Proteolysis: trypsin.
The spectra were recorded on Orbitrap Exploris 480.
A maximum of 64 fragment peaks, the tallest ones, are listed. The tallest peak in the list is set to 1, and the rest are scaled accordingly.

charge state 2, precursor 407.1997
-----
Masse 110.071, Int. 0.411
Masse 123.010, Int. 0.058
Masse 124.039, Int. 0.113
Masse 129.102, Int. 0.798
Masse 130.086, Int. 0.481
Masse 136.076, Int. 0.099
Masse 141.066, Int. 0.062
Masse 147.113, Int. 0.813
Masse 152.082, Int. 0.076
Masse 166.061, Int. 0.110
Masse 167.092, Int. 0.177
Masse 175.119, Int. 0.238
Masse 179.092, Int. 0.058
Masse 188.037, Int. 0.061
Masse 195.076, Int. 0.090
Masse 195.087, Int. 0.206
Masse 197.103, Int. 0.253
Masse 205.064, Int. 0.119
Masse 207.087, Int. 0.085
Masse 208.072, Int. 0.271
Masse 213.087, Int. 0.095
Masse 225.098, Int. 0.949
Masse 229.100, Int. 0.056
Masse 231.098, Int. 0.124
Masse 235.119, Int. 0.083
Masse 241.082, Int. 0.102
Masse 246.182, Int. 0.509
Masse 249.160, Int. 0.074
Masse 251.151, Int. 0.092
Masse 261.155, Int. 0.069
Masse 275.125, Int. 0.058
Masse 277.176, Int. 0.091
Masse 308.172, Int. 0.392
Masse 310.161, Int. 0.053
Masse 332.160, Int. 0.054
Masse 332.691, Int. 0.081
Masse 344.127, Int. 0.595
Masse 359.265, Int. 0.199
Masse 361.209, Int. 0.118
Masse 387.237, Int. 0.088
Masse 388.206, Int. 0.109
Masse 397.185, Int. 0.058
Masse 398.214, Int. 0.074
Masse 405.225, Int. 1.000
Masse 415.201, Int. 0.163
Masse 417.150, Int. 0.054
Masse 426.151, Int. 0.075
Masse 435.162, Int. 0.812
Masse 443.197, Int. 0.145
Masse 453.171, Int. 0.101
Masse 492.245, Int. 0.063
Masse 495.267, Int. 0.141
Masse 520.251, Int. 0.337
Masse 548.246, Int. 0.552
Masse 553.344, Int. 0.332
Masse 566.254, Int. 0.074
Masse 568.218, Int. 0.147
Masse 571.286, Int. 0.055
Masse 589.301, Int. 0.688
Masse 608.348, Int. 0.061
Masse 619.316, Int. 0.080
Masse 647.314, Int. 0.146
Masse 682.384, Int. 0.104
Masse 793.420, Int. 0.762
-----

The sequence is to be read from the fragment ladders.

Precursor record: m/z 407.1997 | charge 2+ | neutral mass 812.385 Da.

Beginning at water plus a proton (19.018), read the y ions from the C-terminus:
y1 147.113: +128.095 = K
y2 246.182: +99.069 = V
y3 361.209: +115.027 = D
y4 492.245: +131.036 = M
y5 589.301: +97.056 = P
Going from the last y ion to the whole peptide (MH+): 224.09 = a gap that may be H + S (this step gives no order)

For the b series, read from the N-terminus and start from a proton (1.007):
b2 225.098: +224.091 = a gap that may be H + S (this step gives no order)
b 568.218: +343.120 = a gap that this step does not resolve
What remains between the final b ion and the whole peptide (MH+, less water)? 227.16 = a gap that may be K + V (this step gives no order)

These steps get as far as (224.091 Da)PMDVK, leaving the gaps open.

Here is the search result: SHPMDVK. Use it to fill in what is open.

224.091: SH, 224.091 by calculation
Calculated mass 812.385 Da; observed 812.385 Da.

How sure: almost certain
Interpreted peaks:
mz,ion
110.071,H immonium
129.102,y1-H2O
130.086,y1-NH3
147.113,y1
197.103,a2
207.087,b2-H2O
225.098,b2
246.182,y2
344.127,internal PMD
361.209,y3
443.197,internal PMDV
492.245,y4
568.218,b5
571.286,y5-H2O
589.301,y5
Looks chimeric with: EEGHLVK (2+, m/z 406.22): y3 359.265, b4 453.171, y5 553.344, b5 566.254, y6 682.384